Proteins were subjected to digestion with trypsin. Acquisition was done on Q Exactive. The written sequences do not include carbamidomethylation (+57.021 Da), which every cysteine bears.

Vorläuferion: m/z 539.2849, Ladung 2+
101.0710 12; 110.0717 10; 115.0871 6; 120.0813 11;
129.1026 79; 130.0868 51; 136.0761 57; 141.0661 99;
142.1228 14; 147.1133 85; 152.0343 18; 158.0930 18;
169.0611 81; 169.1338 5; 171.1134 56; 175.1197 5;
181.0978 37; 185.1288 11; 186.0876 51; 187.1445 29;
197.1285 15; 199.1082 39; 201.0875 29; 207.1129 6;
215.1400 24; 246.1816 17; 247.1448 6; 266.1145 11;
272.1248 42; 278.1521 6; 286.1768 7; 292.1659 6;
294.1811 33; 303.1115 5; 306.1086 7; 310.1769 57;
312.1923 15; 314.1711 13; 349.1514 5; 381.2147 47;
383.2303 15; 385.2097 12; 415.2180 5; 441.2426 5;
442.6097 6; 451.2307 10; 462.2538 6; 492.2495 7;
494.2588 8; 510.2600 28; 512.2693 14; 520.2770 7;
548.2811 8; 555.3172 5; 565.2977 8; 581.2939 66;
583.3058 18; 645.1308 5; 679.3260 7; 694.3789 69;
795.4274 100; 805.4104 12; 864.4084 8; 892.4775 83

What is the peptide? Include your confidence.
ANPTLAEAYK [0.99]

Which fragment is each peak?
129.1026 y1-H2O, 130.0868 y1-NH3, 136.0761 imm. Y, 147.1133 y1, 158.0930 a2, 169.0611 b2-NH3, 171.1134 internal PT-CO, 181.0978 internal PT-H2O, 185.1288 internal LA, 186.0876 b2, 187.1445 internal TL-CO, 197.1285 internal TL-H2O, 199.1082 internal PT, 201.0875 internal AE, 215.1400 internal TL, 266.1145 b3-NH3, 272.1248 internal AEA, 286.1768 internal TLA, 292.1659 y2-H2O, 294.1811 internal PTL-H2O, 310.1769 y2, 312.1923 internal PTL, 314.1711 internal LAE, 381.2147 y3, 383.2303 internal PTLA, 385.2097 internal LAEA, 415.2180 internal TLAE, 492.2495 y4-H2O, 510.2600 y4, 512.2693 internal PTLAE, 581.2939 y5, 583.3058 internal PTLAEA, 694.3789 y6, 795.4274 y7, 892.4775 y8

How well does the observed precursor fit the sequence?
+4.7 ppm, based on a calculated m/z of 539.2824.